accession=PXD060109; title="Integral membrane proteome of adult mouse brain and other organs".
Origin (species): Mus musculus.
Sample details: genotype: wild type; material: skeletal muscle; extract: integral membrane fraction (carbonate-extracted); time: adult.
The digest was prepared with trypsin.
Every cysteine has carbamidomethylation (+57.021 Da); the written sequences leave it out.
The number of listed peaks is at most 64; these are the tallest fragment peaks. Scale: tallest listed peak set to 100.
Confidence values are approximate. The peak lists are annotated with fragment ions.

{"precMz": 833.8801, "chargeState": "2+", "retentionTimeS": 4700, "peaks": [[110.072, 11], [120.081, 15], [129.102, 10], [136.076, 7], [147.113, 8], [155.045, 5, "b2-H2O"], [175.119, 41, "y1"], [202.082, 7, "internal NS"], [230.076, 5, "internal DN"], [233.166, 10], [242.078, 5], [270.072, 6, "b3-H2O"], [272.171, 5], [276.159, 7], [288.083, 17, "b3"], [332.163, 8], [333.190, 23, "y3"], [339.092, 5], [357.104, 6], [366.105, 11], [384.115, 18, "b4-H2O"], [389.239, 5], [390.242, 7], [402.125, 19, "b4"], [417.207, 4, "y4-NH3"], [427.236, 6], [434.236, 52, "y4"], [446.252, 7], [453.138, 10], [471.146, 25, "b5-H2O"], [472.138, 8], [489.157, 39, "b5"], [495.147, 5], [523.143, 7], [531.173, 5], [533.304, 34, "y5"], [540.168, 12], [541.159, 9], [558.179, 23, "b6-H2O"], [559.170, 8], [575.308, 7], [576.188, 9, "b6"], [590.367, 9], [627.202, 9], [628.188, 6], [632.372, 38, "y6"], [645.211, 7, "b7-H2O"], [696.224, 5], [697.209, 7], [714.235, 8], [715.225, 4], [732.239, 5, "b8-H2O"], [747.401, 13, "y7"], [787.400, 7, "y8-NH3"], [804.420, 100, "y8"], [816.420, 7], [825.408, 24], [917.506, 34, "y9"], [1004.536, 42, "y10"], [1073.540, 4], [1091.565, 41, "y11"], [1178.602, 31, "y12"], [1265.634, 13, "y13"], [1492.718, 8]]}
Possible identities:
1. [+27.9949]-SGDNSSSSLGDVVTGTR (0.75)
2. S[+27.9949]GDNSSSSLGDVVTGTR (0.15)
From protein: Voltage-dependent L-type calcium channel subunit beta-1 (Cacnb1, Q8R3Z5)
Protein's organism: Mus musculus